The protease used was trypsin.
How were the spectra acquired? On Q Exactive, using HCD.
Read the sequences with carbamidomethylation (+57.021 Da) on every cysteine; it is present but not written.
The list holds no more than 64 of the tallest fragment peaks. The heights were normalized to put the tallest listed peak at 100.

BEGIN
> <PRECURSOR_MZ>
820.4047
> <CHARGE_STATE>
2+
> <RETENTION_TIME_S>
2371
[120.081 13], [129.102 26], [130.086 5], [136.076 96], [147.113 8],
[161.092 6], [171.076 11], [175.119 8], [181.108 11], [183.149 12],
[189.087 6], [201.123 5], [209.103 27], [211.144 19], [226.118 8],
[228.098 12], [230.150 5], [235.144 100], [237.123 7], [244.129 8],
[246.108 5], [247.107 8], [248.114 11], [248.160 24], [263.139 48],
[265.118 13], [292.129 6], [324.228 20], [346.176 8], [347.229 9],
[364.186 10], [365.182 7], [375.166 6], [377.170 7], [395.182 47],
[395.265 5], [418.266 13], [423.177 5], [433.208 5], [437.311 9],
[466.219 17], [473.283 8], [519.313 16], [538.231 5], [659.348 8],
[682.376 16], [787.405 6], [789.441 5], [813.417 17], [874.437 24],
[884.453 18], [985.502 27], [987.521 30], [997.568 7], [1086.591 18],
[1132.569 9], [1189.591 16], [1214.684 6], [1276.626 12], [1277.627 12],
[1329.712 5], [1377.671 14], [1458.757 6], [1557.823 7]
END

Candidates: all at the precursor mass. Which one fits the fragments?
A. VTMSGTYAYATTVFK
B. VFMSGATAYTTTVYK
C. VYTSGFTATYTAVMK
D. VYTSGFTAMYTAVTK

D (VYTSGFTAMYTAVTK). Matched b and y ion counts: 2 for A, 1 for B, 10 for C and 15 for D.

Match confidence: 99%
Matched peaks:
147.113	y1
248.160	y2
347.229	y3
418.266	y4
519.313	y5
682.376	y6
813.417	y7
884.453	y8
985.502	y9
1132.569	y10
1189.591	y11
1276.626	y12
1377.671	y13
263.139	b2
364.186	b3
129.102	y1-18
130.086	y1-17
230.150	y2-18
346.176	b3-18
433.208	b4-18
235.144	a2
161.092	TS-28 internal
171.076	TS-18 internal
189.087	TS internal
201.123	VT internal
228.098	TSG-18 internal
237.123	YT-28 internal
246.108	TSG internal
247.107	YT-18 internal
265.118	YT internal
292.129	SGF internal
120.081	Imm-F
136.076	Imm-Y
1277.627	y12 isotope
Likely interfering peptide: AWHAPIIIVEDKVISQGEALNR [z=3] - y1 175.119, b3 395.182, b4 466.219, y4 473.283, y6 659.348, y7 787.405, b7 789.441, y8 874.437, y9 987.521, y10 1086.591, y11 1214.684, y12 1329.712, y13 1458.757, y14 1557.823